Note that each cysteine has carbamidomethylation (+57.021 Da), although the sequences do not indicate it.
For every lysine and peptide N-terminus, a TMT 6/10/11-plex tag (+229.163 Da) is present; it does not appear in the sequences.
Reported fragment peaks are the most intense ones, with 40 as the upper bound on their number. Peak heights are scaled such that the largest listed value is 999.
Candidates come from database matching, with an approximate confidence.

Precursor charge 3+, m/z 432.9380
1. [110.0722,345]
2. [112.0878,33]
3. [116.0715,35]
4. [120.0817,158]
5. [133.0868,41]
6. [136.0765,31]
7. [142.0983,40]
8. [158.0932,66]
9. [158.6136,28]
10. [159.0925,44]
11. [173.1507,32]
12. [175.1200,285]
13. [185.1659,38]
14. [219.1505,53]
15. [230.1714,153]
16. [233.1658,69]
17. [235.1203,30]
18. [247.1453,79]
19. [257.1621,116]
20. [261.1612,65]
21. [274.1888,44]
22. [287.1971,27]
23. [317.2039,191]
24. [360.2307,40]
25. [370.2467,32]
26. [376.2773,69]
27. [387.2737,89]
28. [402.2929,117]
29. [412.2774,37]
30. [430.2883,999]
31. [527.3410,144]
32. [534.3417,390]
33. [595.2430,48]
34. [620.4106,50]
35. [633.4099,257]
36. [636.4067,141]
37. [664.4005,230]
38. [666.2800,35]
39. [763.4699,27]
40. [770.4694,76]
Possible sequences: {"SLPHVFIVR": 0.99}
Modified residues: only the fixed ones; Elemental formula: C59[13C]4H102N15[15N]O13; Theoretical neutral mass: 1295.7917 Da; Mass error: +0.4 ppm; Matched intensity: 89%; Backbone bonds with an ion: 8 of 8; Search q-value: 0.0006; Protein: Nuclear transport factor 2 family protein (H16_B1338, Q0K1J6); Organism: Cupriavidus necator; Cleavage: one end was not made by the enzyme; Order not shown by the fragments: none
Peak identities:
1. [110.0722,345] = Imm-H
2. [112.0878,33] = Imm-R-NH3
3. [116.0715,35] = unknown
4. [120.0817,158] = Imm-F
5. [133.0868,41] = unknown
6. [136.0765,31] = unknown
7. [142.0983,40] = unknown
8. [158.0932,66] = y1-NH3
9. [158.6136,28] = unknown
10. [159.0925,44] = unknown
11. [173.1507,32] = unknown
12. [175.1200,285] = y1
13. [185.1659,38] = unknown
14. [219.1505,53] = VF-CO internal
15. [230.1714,153] = cleaved tag
16. [233.1658,69] = FI-CO internal
17. [235.1203,30] = PH internal
18. [247.1453,79] = VF internal
19. [257.1621,116] = y2-NH3
20. [261.1612,65] = FI internal
21. [274.1888,44] = y2
22. [287.1971,27] = unknown
23. [317.2039,191] = b1
24. [360.2307,40] = VFI internal
25. [370.2467,32] = y3-NH3
26. [376.2773,69] = unknown
27. [387.2737,89] = y3
28. [402.2929,117] = a2
29. [412.2774,37] = b2-H2O
30. [430.2883,999] = b2
31. [527.3410,144] = b3
32. [534.3417,390] = y4
33. [595.2430,48] = unknown
34. [620.4106,50] = unknown
35. [633.4099,257] = y5
36. [636.4067,141] = a4
37. [664.4005,230] = b4
38. [666.2800,35] = unknown
39. [763.4699,27] = b5
40. [770.4694,76] = y6

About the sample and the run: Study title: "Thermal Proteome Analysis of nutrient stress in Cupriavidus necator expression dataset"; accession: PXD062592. The sample analysed here came from Cupriavidus necator H16. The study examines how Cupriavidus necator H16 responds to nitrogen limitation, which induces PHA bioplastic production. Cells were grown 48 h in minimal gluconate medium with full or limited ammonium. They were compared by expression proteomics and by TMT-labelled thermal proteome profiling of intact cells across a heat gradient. Conditions of this sample: strain: H16; material: cells. Protease for the digest: trypsin. Analysis was carried out on Q Exactive. Charge deconvolution was applied to those fragments whose charge was readable.